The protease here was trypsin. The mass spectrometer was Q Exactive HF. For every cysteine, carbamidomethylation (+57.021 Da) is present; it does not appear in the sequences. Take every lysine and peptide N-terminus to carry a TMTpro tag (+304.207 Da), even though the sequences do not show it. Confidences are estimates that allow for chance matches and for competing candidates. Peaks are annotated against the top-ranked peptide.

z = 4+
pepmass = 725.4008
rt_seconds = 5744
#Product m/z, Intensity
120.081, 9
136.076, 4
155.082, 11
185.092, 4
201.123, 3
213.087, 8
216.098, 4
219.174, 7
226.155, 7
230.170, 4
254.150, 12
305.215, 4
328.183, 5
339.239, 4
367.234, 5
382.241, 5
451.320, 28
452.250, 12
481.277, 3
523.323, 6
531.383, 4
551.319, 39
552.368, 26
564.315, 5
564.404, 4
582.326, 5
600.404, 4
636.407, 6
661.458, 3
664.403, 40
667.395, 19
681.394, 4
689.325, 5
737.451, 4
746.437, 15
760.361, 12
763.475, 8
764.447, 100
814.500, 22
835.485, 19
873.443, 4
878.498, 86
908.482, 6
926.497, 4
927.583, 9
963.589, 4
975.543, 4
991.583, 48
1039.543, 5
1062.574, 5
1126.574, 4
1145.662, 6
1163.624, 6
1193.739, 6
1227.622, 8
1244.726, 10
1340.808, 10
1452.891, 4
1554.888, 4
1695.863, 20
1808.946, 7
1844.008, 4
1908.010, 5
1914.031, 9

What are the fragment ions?
451.320 y1 | 552.368 y2 | 667.395 y3 | 764.447 y4 | 835.485 y5 | 1039.543 y7 | 1126.574 y8 | 1227.622 y9 | 1908.010 y16 | 452.250 b1 | 551.319 b2 | 664.403 b3 | 763.475 b4 | 878.498 b5 | 991.583 b6 | 1145.662 b8 | 1244.726 b9 | 746.437 y4-H2O | 975.543 y7-CH4SO | 1062.574 y8-CH4SO | 1163.624 y9-CH4SO | 1844.008 y16-CH4SO | 600.404 b3-CH4SO | 814.500 b5-CH4SO | 927.583 b6-CH4SO | 1554.888 b12-H2O | 523.323 a2 | 636.407 a3 | 963.589 a6 | 155.082 internal-PG | 185.092 internal-PD-CO | 201.123 internal-TV | 213.087 internal-PD | 216.098 internal-NT | 254.150 internal-PGV | 367.234 internal-LPGV | 481.277 internal-PGVIN | 582.326 internal-PGVINT | 305.215 intact tag

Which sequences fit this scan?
{"M[+15.9949]VLVDLPGVINTVTSGM[+15.9949]APDTK": 0.99}

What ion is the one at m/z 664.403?
Ion: b3. m/z: 664.403. Corresponds to the first 3 residues (MVL), charge 1+.

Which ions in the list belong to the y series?
y1, y2, y3, y4, y5, y7, y8, y9 and y16.

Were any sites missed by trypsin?
Missed cleavages: none.